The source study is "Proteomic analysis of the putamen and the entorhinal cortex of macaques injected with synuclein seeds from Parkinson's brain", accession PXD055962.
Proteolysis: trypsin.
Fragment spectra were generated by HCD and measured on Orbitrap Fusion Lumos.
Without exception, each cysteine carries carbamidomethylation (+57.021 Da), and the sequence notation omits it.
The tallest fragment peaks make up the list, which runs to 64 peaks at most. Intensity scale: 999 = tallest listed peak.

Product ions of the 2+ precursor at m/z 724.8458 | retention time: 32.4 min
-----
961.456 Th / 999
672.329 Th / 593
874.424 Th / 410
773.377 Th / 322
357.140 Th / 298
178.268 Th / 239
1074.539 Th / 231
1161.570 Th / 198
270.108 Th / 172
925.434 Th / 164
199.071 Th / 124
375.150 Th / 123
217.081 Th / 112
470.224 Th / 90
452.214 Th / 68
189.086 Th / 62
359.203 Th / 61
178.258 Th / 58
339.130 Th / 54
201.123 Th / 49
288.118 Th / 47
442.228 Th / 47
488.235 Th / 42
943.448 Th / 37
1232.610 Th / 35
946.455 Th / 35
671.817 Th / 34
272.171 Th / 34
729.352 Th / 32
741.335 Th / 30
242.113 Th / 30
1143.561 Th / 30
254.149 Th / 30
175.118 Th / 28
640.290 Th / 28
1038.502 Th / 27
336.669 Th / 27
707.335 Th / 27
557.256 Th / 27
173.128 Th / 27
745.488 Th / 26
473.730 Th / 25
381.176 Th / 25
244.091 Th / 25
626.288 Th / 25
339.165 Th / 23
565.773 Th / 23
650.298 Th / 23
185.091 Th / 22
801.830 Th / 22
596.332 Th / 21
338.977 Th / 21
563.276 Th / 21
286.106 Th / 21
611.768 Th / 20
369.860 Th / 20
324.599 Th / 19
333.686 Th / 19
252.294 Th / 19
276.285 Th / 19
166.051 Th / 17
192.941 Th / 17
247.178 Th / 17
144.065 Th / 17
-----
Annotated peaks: y1+ (175.118) | y2+ (272.171) | y3+ (359.203) | y6+ (672.329) | y7+ (773.377) | y10+ (1074.539) | y11+ (1161.570) | y12+ (1232.610) | b2+ (217.081) | b3+ (288.118) | b4+ (375.150) | b5+ (488.235) | y11-H2O+ (1143.561) | b2-H2O+ (199.071) | b3-H2O+ (270.108) | b4-H2O+ (357.140) | b5-H2O+ (470.224) | b6-H2O+ (557.256) | a2+ (189.086) | internal-SL-CO (173.128) | internal-PS (185.091) | internal-SL (201.123)
Putative peptide: DTASLSTTPSESPR, probability 99%
Precursor mass error: -1.4 ppm; Share of listed intensity explained: 49%; Backbone bonds with an ion: 9 of 13; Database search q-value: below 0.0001; Residues whose order the peaks leave open: D1-T2, S6-T7, P9-E11